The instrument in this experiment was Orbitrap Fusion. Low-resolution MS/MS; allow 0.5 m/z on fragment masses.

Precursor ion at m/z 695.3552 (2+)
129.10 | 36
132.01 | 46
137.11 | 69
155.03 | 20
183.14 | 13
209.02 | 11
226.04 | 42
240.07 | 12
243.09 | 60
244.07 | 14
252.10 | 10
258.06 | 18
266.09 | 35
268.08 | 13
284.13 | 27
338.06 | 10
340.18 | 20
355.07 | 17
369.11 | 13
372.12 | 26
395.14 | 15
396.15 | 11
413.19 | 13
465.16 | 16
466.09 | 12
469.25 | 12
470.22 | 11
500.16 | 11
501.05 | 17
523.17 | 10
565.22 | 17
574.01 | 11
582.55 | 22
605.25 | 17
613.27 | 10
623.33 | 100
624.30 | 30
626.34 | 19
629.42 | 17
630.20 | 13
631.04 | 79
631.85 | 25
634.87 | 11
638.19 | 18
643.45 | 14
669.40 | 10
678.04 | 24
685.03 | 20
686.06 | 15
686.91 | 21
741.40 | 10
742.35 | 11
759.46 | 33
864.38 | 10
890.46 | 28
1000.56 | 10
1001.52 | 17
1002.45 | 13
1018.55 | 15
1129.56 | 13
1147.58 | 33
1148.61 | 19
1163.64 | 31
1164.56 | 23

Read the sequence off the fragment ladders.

Neutral precursor mass: 1388.696 Da, from m/z 695.3552 at charge 2+.

y-ion series, C-terminus onward, starting at 19.018 (water plus a proton):
y 155.03: +136.01 = a gap (residues unknown)
y 284.13: +129.10 = E
y 413.19: +129.06 = E
y 623.33: +210.14 = perhaps L/I + P (order unknown)
y 759.46: +136.13 = a gap (residues unknown)
y 890.46: +131.00 = M
y 1018.55: +128.09 = K/Q
y 1147.58: +129.03 = E
Final y -> MH+: 242.12 = perhaps E + L/I, or K/Q + N (order unknown)

b ions read from the N-terminal end; the starting point is a proton (1.007):
b2 243.09: +242.08 = perhaps E + L/I, or K/Q + N (order unknown)
b3 372.12: +129.03 = E
b4 500.16: +128.04 = K/Q
b 864.38: +364.22 = a gap (residues unknown)

The complement of y 623.33 lies 97.00 from b 864.38: P
The complement of y 413.19 lies 113.14 from b 864.38: L/I

What the steps support is [gap 242.08]E(K/Q)M[gap 136.13]PLEE[gap 136.01]; they leave the rest open. L is written for L/I.

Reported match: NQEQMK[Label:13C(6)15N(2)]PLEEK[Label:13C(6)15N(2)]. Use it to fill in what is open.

- NQ: calculated 242.102, observed 242.08
- K[Label:13C(6)15N(2)]: calculated 136.109, observed 136.13
- K[Label:13C(6)15N(2)]: calculated 136.109, observed 136.01
Calculated mass 1388.694 Da; observed 1388.696 Da.

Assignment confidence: confident, 99%
Peak assignments:
155.03 → y1
284.13 → y2
413.19 → y3
623.33 → y5
759.46 → y6
890.46 → y7
1018.55 → y8
1147.58 → y9
243.09 → b2
372.12 → b3
500.16 → b4
864.38 → b7
137.11 → y1-H2O
266.09 → y2-H2O
395.14 → y3-H2O
741.40 → y6-H2O
1000.56 → y8-H2O
1001.52 → y8-NH3
1129.56 → y9-H2O
226.04 → b2-NH3
355.07 → b3-NH3
613.27 → b5-H2O
624.30 → y5 isotope
1002.45 → y8-NH3 isotope
1148.61 → y9 isotope